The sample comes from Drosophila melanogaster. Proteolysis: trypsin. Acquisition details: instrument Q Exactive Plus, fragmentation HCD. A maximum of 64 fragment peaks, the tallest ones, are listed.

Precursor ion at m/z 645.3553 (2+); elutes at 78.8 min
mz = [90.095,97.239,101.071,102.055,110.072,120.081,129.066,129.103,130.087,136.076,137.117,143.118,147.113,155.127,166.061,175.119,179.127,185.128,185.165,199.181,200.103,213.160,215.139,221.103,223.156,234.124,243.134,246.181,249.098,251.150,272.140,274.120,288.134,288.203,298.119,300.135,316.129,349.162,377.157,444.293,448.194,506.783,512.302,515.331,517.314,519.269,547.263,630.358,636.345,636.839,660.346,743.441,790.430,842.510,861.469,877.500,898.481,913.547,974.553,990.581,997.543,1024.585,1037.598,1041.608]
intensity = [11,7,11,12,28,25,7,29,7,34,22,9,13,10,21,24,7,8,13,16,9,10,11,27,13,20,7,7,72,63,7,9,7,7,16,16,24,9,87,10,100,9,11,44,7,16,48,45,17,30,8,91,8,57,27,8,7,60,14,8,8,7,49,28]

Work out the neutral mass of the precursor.
1288.696 Da, from (m/z − 1.00728) × 2.

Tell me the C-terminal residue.
Residue: arginine (R).

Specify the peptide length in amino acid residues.
Its length is 12 residues.

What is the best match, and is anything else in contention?
[Gln->pyro-Glu]-QHQAVLDAGVLR
Assignment confidence: almost certain

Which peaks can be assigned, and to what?
Q immonium (101.071); H immonium (110.072); int(AG) (129.066); y1 (175.119); int(VL-CO) (185.165); int(QA) (200.103); int(VL) (213.160); a2 (221.103); b2 (249.098); y2 (288.203); a3 (349.162); b3 (377.157); y4 (444.293); b4 (448.194); y10-H2O 2+ (512.302); y5 (515.331); a5 (519.269); b5 (547.263); y6 (630.358); precursor-H2O 2+ (636.345); precursor-NH3 2+ (636.839); b6 (660.346); y7 (743.441); y8 (842.510); y9 (913.547); y10-NH3 (1024.585); y10 (1041.608)

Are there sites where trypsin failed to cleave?
No.

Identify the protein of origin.
RE15281p (Papss-RD, C9QP52), residues 555 to 566; it is shared, with other genes numbering 1.

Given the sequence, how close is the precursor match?
The m/z should be 645.3517 in theory, so the error is +5.6 ppm.

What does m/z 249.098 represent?
m/z 249.098 is b2: the first 2 residues (QH), charge 1+.